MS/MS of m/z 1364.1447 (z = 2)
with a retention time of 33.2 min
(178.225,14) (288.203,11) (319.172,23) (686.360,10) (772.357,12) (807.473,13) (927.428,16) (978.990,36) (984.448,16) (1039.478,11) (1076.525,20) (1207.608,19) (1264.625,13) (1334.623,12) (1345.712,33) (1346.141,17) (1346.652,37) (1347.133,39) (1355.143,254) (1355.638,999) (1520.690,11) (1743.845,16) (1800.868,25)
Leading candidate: QGPSGASGERGPPGPMGPPGLAGPP(+15.99)GESGR
Estimated confidence: 35%
Runners-up: other, 65%
Peaks accounted for:
mz,ion
319.172,y3
772.357,y8
927.428,b10
978.990,y21^2
984.448,b11
1207.608,y13
1264.625,y14
1355.143,precursor-H2O^2
1355.638,precursor-NH3^2
1520.690,b17
1743.845,y19
1800.868,y20

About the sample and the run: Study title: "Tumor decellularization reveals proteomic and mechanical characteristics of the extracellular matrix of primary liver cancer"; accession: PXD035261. Sample source (organism): Homo sapiens. For digestion, trypsin was used. The spectra come from Orbitrap Fusion Lumos, and fragmentation was by HCD.